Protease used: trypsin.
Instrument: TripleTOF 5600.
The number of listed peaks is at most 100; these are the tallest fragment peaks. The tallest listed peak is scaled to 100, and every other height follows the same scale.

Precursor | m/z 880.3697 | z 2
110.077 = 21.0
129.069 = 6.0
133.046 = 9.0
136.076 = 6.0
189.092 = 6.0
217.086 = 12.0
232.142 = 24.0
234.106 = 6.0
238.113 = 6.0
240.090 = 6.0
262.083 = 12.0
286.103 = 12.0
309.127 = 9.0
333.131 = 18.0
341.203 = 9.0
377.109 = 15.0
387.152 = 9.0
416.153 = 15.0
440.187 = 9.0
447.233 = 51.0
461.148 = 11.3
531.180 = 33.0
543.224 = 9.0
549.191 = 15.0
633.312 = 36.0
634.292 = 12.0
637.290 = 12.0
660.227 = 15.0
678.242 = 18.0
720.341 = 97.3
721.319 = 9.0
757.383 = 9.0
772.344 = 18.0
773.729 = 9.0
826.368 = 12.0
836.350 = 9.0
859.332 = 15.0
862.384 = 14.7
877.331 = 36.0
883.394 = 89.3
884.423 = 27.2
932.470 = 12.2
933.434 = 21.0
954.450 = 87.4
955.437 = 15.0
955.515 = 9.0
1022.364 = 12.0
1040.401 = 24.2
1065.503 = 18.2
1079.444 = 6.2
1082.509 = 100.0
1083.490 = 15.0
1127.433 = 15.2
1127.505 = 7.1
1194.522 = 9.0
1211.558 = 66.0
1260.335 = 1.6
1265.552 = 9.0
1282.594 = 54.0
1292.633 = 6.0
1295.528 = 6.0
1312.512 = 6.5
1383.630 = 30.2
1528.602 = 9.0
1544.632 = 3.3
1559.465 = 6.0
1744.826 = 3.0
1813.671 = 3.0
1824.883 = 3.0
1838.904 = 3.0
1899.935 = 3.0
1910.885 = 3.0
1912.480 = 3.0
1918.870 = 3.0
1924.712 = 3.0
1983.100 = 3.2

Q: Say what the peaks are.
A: 232.142 y2, 447.233 y4, 633.312 y5, 720.341 y6, 883.394 y7, 954.450 y8, 1082.509 y9, 1211.558 y10, 1282.594 y11, 1383.630 y12, 772.344 y13²⁺, 377.109 b3, 549.191 b5, 678.242 b6, 877.331 b8, 1040.401 b9, 1127.433 b10, 1528.602 b13, 1194.522 y10-NH3, 1265.552 y11-NH3, 531.180 b5-H2O, 660.227 b6-H2O, 859.332 b8-H2O, 136.076 immonium Y

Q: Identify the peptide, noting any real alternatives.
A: SEC[Carbamidomethyl]TAEQAYSWSQGR (firm, 99%)

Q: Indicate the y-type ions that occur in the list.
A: y2, y4, y5, y6, y7, y8, y9, y10, y11, y12 and y13.

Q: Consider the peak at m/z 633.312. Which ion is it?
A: The peak at m/z 633.312 belongs to y5, i.e. the last 5 residues (WSQGR), charge 1+.